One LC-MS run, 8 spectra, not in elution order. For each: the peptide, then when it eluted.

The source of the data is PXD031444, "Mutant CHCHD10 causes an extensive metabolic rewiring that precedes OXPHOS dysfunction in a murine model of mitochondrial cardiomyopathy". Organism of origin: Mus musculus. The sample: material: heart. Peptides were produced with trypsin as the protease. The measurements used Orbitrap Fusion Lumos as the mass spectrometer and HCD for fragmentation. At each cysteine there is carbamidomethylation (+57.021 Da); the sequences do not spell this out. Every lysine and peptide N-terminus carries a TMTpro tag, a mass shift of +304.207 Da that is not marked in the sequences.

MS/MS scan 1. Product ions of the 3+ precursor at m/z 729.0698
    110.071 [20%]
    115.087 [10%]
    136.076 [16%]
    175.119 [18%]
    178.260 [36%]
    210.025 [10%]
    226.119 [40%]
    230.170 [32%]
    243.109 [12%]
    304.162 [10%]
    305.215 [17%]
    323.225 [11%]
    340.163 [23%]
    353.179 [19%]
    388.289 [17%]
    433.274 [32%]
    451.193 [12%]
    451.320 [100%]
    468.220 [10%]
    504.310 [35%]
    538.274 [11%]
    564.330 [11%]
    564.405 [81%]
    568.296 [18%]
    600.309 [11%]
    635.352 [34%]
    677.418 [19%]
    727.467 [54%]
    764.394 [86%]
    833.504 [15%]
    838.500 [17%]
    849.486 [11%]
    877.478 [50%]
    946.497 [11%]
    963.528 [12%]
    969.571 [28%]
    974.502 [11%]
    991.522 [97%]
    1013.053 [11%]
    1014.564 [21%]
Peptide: QAMELNPQNQYLK
Probability correct: 0.99
Runners-up: none in contention
Peak labels:
    110.071 [20%] unassigned
    115.087 [10%] unassigned
    136.076 [16%] immonium Y
    175.119 [18%] unassigned
    178.260 [36%] unassigned
    210.025 [10%] unassigned
    226.119 [40%] internal-PQ
    230.170 [32%] unassigned
    243.109 [12%] internal-QN
    304.162 [10%] unassigned
    305.215 [17%] tag ion
    323.225 [11%] unassigned
    340.163 [23%] internal-NPQ
    353.179 [19%] unassigned
    388.289 [17%] unassigned
    433.274 [32%] b1+
    451.193 [12%] unassigned
    451.320 [100%] y1+
    468.220 [10%] internal-PQNQ
    504.310 [35%] b2+
    538.274 [11%] unassigned
    564.330 [11%] unassigned
    564.405 [81%] y2+
    568.296 [18%] unassigned
    600.309 [11%] unassigned
    635.352 [34%] b3+
    677.418 [19%] unassigned
    727.467 [54%] y3+
    764.394 [86%] b4+
    833.504 [15%] unassigned
    838.500 [17%] y4-NH3+
    849.486 [11%] a5+
    877.478 [50%] b5+
    946.497 [11%] unassigned
    963.528 [12%] a6+
    969.571 [28%] y5+
    974.502 [11%] b6-NH3+
    991.522 [97%] b6+
    1013.053 [11%] unassigned
    1014.564 [21%] unassigned
Recorded at 58.4 min

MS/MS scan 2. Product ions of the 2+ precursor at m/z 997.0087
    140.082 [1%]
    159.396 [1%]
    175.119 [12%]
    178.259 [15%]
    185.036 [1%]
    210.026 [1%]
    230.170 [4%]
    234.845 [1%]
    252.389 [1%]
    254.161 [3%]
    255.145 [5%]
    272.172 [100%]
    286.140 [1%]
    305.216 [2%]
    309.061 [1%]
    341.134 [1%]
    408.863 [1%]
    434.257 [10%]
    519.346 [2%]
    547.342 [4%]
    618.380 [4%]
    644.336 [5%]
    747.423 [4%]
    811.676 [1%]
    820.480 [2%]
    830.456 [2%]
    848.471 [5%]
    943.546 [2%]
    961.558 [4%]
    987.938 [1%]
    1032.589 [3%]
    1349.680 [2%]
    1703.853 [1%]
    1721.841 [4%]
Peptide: ELAETIASDDGTVDPR
Probability correct: 0.99
Runners-up: none in contention
Peak labels:
    140.082 [1%] unassigned
    159.396 [1%] unassigned
    175.119 [12%] y1+
    178.259 [15%] unassigned
    185.036 [1%] unassigned
    210.026 [1%] unassigned
    230.170 [4%] unassigned
    234.845 [1%] unassigned
    252.389 [1%] unassigned
    254.161 [3%] y2-H2O+
    255.145 [5%] y2-NH3+
    272.172 [100%] y2+
    286.140 [1%] unassigned
    305.216 [2%] tag ion
    309.061 [1%] unassigned
    341.134 [1%] unassigned
    408.863 [1%] unassigned
    434.257 [10%] b1+
    519.346 [2%] a2+
    547.342 [4%] b2+
    618.380 [4%] b3+
    644.336 [5%] y6+
    747.423 [4%] b4+
    811.676 [1%] unassigned
    820.480 [2%] a5+
    830.456 [2%] b5-H2O+
    848.471 [5%] b5+
    943.546 [2%] b6-H2O+
    961.558 [4%] b6+
    987.938 [1%] unassigned
    1032.589 [3%] b7+
    1349.680 [2%] b10+
    1703.853 [1%] unassigned
    1721.841 [4%] b14+
Recorded at 55.1 min

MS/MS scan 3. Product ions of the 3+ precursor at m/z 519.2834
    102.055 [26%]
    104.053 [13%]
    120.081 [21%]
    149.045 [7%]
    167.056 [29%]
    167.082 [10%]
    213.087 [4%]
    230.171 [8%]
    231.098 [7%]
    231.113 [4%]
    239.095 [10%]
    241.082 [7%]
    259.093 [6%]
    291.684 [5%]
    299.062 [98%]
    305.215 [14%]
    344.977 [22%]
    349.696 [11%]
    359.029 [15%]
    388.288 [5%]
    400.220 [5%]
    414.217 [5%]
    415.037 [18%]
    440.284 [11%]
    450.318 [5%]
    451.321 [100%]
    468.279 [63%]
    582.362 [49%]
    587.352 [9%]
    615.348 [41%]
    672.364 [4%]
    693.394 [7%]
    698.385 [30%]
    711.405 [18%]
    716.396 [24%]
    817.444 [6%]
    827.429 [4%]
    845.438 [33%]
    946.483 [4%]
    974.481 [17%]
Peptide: YFTEEMK
Probability correct: 0.99
Runners-up: none in contention
Peak labels:
    102.055 [26%] immonium E
    104.053 [13%] immonium M
    120.081 [21%] immonium F
    149.045 [7%] unassigned
    167.056 [29%] unassigned
    167.082 [10%] unassigned
    213.087 [4%] internal-TE-H2O
    230.171 [8%] unassigned
    231.098 [7%] internal-TE
    231.113 [4%] unassigned
    239.095 [10%] unassigned
    241.082 [7%] internal-EE-H2O
    259.093 [6%] internal-EE
    291.684 [5%] y2++
    299.062 [98%] unassigned
    305.215 [14%] tag ion
    344.977 [22%] unassigned
    349.696 [11%] unassigned
    359.029 [15%] unassigned
    388.288 [5%] unassigned
    400.220 [5%] unassigned
    414.217 [5%] unassigned
    415.037 [18%] unassigned
    440.284 [11%] a1+
    450.318 [5%] unassigned
    451.321 [100%] y1+
    468.279 [63%] b1+
    582.362 [49%] y2+
    587.352 [9%] a2+
    615.348 [41%] b2+
    672.364 [4%] unassigned
    693.394 [7%] y3-H2O+
    698.385 [30%] b3-H2O+
    711.405 [18%] y3+
    716.396 [24%] b3+
    817.444 [6%] a4+
    827.429 [4%] b4-H2O+
    845.438 [33%] b4+
    946.483 [4%] a5+
    974.481 [17%] b5+
Recorded at 56.8 min

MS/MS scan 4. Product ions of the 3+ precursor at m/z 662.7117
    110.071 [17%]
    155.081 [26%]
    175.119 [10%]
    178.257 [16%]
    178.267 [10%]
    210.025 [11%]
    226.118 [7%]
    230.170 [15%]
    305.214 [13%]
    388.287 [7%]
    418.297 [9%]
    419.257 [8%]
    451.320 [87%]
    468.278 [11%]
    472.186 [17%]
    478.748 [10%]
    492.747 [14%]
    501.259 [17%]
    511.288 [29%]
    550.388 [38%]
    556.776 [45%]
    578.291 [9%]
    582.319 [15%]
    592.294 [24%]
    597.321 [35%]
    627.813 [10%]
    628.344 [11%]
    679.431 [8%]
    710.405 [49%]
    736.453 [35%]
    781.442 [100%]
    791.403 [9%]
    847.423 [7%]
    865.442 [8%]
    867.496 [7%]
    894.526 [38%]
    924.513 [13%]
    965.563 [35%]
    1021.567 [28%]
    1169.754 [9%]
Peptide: YEIALAPGMGEVK
Probability correct: 0.99
Runners-up: none in contention
Peak labels:
    110.071 [17%] unassigned
    155.081 [26%] internal-PG
    175.119 [10%] unassigned
    178.257 [16%] unassigned
    178.267 [10%] unassigned
    210.025 [11%] unassigned
    226.118 [7%] internal-APG
    230.170 [15%] unassigned
    305.214 [13%] tag ion
    388.287 [7%] unassigned
    418.297 [9%] unassigned
    419.257 [8%] unassigned
    451.320 [87%] y1+
    468.278 [11%] b1+
    472.186 [17%] internal-PGMGE
    478.748 [10%] unassigned
    492.747 [14%] unassigned
    501.259 [17%] unassigned
    511.288 [29%] y7++
    550.388 [38%] y2+
    556.776 [45%] unassigned
    578.291 [9%] unassigned
    582.319 [15%] unassigned
    592.294 [24%] unassigned
    597.321 [35%] b2+
    627.813 [10%] unassigned
    628.344 [11%] unassigned
    679.431 [8%] y3+
    710.405 [49%] b3+
    736.453 [35%] y4+
    781.442 [100%] b4+
    791.403 [9%] unassigned
    847.423 [7%] unassigned
    865.442 [8%] unassigned
    867.496 [7%] y5+
    894.526 [38%] b5+
    924.513 [13%] y6+
    965.563 [35%] b6+
    1021.567 [28%] y7+
    1169.754 [9%] unassigned
Recorded at 74.9 min

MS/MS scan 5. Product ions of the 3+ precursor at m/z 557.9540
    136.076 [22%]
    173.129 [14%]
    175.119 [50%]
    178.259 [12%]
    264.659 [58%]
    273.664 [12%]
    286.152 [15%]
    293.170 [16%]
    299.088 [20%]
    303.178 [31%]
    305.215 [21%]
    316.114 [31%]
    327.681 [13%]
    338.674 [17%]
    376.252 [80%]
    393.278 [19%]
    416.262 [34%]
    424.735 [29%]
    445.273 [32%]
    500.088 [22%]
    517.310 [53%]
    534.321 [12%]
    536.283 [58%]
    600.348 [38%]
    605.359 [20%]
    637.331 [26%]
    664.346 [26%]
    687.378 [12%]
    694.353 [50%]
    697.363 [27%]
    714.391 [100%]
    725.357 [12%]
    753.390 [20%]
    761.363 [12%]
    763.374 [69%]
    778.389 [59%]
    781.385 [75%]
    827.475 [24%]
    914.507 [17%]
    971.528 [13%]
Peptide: ACTGSLNM[+15.9949]TLQR
Probability correct: 0.99
Runners-up: none in contention
Peak labels:
    136.076 [22%] unassigned
    173.129 [14%] unassigned
    175.119 [50%] y1+
    178.259 [12%] unassigned
    264.659 [58%] unassigned
    273.664 [12%] unassigned
    286.152 [15%] y2-NH3+
    293.170 [16%] unassigned
    299.088 [20%] unassigned
    303.178 [31%] y2+
    305.215 [21%] tag ion
    316.114 [31%] unassigned
    327.681 [13%] unassigned
    338.674 [17%] unassigned
    376.252 [80%] b1+
    393.278 [19%] unassigned
    416.262 [34%] y3+
    424.735 [29%] unassigned
    445.273 [32%] unassigned
    500.088 [22%] unassigned
    517.310 [53%] y4+
    534.321 [12%] unassigned
    536.283 [58%] b2+
    600.348 [38%] y5-CH4SO+
    605.359 [20%] unassigned
    637.331 [26%] b3+
    664.346 [26%] y5+
    687.378 [12%] unassigned
    694.353 [50%] b4+
    697.363 [27%] unassigned
    714.391 [100%] y6-CH4SO+
    725.357 [12%] unassigned
    753.390 [20%] a5+
    761.363 [12%] y6-NH3+
    763.374 [69%] b5-H2O+
    778.389 [59%] y6+
    781.385 [75%] b5+
    827.475 [24%] y7-CH4SO+
    914.507 [17%] y8-CH4SO+
    971.528 [13%] y9-CH4SO+
Recorded at 30.5 min

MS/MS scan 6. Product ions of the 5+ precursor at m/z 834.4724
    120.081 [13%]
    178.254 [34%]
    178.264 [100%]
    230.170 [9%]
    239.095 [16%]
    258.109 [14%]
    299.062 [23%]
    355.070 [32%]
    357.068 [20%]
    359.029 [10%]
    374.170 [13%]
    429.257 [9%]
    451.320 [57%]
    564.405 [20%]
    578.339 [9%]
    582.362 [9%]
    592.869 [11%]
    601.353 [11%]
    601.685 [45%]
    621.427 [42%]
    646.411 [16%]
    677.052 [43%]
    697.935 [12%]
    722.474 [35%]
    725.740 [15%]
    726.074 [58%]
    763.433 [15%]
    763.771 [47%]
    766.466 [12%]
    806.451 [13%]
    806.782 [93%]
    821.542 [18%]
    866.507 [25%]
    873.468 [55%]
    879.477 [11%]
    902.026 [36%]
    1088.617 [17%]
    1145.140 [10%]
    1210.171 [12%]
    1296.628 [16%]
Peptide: TKQFAPIHAEAPEFIEMSVEQEILVTGIK
Probability correct: 0.99
Runners-up: none in contention
Peak labels:
    120.081 [13%] immonium F
    178.254 [34%] unassigned
    178.264 [100%] unassigned
    230.170 [9%] unassigned
    239.095 [16%] unassigned
    258.109 [14%] internal-EQ
    299.062 [23%] unassigned
    355.070 [32%] unassigned
    357.068 [20%] unassigned
    359.029 [10%] unassigned
    374.170 [13%] internal-PEF
    429.257 [9%] unassigned
    451.320 [57%] y1+
    564.405 [20%] y2+
    578.339 [9%] unassigned
    582.362 [9%] unassigned
    592.869 [11%] b5++
    601.353 [11%] unassigned
    601.685 [45%] b11+++
    621.427 [42%] y3+
    646.411 [16%] unassigned
    677.052 [43%] b13+++
    697.935 [12%] b7++
    722.474 [35%] y4+
    725.740 [15%] unassigned
    726.074 [58%] b14+++
    763.433 [15%] unassigned
    763.771 [47%] b15+++
    766.466 [12%] b8++
    806.451 [13%] unassigned
    806.782 [93%] b16+++
    821.542 [18%] y5+
    866.507 [25%] b10++
    873.468 [55%] unassigned
    879.477 [11%] b18+++
    902.026 [36%] b11++
    1088.617 [17%] b14++
    1145.140 [10%] b15++
    1210.171 [12%] y19-H2O++
    1296.628 [16%] unassigned
Recorded at 108.1 min

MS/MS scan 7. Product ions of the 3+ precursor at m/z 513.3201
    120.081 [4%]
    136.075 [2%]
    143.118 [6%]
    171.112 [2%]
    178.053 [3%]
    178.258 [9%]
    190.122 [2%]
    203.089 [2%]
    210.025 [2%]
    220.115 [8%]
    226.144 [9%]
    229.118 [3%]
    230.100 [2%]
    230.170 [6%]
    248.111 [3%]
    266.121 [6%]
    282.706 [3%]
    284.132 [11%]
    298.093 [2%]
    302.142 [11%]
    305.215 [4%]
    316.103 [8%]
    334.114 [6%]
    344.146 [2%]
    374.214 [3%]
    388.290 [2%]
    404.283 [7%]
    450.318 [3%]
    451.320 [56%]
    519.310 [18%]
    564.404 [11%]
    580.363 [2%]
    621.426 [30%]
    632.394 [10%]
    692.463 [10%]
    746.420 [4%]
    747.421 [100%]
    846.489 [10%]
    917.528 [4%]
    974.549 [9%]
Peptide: VDLDVAGLK
Probability correct: 0.99
Runners-up: none in contention
Peak labels:
    120.081 [4%] unassigned
    136.075 [2%] unassigned
    143.118 [6%] internal-VA-CO
    171.112 [2%] internal-VA
    178.053 [3%] unassigned
    178.258 [9%] unassigned
    190.122 [2%] unassigned
    203.089 [2%] unassigned
    210.025 [2%] unassigned
    220.115 [8%] unassigned
    226.144 [9%] unassigned
    229.118 [3%] internal-DL
    230.100 [2%] unassigned
    230.170 [6%] unassigned
    248.111 [3%] unassigned
    266.121 [6%] unassigned
    282.706 [3%] y2++
    284.132 [11%] unassigned
    298.093 [2%] unassigned
    302.142 [11%] unassigned
    305.215 [4%] tag ion
    316.103 [8%] unassigned
    334.114 [6%] unassigned
    344.146 [2%] internal-DLD
    374.214 [3%] unassigned
    388.290 [2%] unassigned
    404.283 [7%] b1+
    450.318 [3%] unassigned
    451.320 [56%] y1+
    519.310 [18%] b2+
    564.404 [11%] y2+
    580.363 [2%] unassigned
    621.426 [30%] y3+
    632.394 [10%] b3+
    692.463 [10%] y4+
    746.420 [4%] unassigned
    747.421 [100%] b4+
    846.489 [10%] b5+
    917.528 [4%] b6+
    974.549 [9%] b7+
Recorded at 71.4 min

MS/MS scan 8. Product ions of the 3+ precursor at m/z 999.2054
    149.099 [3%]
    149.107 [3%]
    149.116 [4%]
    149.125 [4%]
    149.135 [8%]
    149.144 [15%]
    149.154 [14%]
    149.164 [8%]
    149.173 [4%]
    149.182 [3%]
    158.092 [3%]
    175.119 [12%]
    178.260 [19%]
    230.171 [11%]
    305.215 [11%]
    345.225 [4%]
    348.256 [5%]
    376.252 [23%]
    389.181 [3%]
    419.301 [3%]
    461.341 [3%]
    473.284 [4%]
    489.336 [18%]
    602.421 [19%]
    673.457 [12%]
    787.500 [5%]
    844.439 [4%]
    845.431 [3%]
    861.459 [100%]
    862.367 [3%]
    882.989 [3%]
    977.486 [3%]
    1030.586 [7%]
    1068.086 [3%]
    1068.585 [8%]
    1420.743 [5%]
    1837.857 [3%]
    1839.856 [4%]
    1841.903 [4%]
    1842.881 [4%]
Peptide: ALLANQDSDQVQKDPQYQGLR
Probability correct: 0.99
Runners-up: none in contention
Peak labels:
    149.099 [3%] unassigned
    149.107 [3%] unassigned
    149.116 [4%] unassigned
    149.125 [4%] unassigned
    149.135 [8%] unassigned
    149.144 [15%] unassigned
    149.154 [14%] unassigned
    149.164 [8%] unassigned
    149.173 [4%] unassigned
    149.182 [3%] unassigned
    158.092 [3%] y1-NH3+
    175.119 [12%] y1+
    178.260 [19%] unassigned
    230.171 [11%] unassigned
    305.215 [11%] tag ion
    345.225 [4%] y3+
    348.256 [5%] a1+
    376.252 [23%] b1+
    389.181 [3%] internal-PQY
    419.301 [3%] unassigned
    461.341 [3%] a2+
    473.284 [4%] y4+
    489.336 [18%] b2+
    602.421 [19%] b3+
    673.457 [12%] b4+
    787.500 [5%] b5+
    844.439 [4%] y7-NH3+
    845.431 [3%] unassigned
    861.459 [100%] y7+
    862.367 [3%] unassigned
    882.989 [3%] unassigned
    977.486 [3%] unassigned
    1030.586 [7%] b7+
    1068.086 [3%] b14++
    1068.585 [8%] b14++ iso1
    1420.743 [5%] unassigned
    1837.857 [3%] unassigned
    1839.856 [4%] unassigned
    1841.903 [4%] unassigned
    1842.881 [4%] unassigned
Recorded at 51.9 min